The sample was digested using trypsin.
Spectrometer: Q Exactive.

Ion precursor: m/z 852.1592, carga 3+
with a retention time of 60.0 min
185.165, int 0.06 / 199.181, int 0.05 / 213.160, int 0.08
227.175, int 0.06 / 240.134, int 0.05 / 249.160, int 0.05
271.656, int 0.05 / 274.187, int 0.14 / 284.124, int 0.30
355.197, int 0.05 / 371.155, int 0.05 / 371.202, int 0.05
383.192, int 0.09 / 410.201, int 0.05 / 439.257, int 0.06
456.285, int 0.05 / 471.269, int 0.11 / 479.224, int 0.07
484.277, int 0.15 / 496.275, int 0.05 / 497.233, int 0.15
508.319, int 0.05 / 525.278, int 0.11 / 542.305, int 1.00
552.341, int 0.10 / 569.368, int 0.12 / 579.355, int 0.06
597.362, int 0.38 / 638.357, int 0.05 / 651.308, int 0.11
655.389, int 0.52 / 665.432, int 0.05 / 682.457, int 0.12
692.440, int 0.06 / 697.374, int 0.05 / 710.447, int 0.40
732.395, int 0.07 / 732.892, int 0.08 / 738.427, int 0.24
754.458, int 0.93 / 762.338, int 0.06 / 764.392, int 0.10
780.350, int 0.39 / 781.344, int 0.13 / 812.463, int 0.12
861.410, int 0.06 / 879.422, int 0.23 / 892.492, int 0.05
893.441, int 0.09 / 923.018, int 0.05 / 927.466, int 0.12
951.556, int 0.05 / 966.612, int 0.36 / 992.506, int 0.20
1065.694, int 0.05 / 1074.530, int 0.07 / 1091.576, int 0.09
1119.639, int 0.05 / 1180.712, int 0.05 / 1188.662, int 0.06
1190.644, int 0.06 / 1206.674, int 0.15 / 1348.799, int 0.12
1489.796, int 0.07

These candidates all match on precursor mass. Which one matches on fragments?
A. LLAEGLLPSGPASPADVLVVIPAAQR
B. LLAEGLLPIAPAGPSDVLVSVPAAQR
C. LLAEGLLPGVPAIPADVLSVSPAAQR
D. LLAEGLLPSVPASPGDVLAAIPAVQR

Option A.

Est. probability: 99%
What each peak is: internal VL-CO = 185.165 | a2 = 199.181 | internal VL = 213.160 | b2 = 227.175 | internal PAA = 240.134 | y5++ = 271.656 | internal PAD = 284.124 | internal LPSG = 355.197 | internal SPAD = 371.155 | internal PADV = 383.192 | a5 = 456.285 | b5 = 484.277 | internal PADVL = 496.275 | internal PSGPAS = 497.233 | y5-NH3 = 525.278 | y5 = 542.305 | a6 = 569.368 | b6-H2O = 579.355 | b6 = 597.362 | y6-NH3 = 638.357 | y6 = 655.389 | b7-H2O = 692.440 | b7 = 710.447 | y7 = 754.458 | y19++ = 923.018 | b10 = 951.556 | y9 = 966.612 | b12 = 1119.639 | y11 = 1180.712 | b13-H2O = 1188.662 | b13 = 1206.674 | y13 = 1348.799 | b16 = 1489.796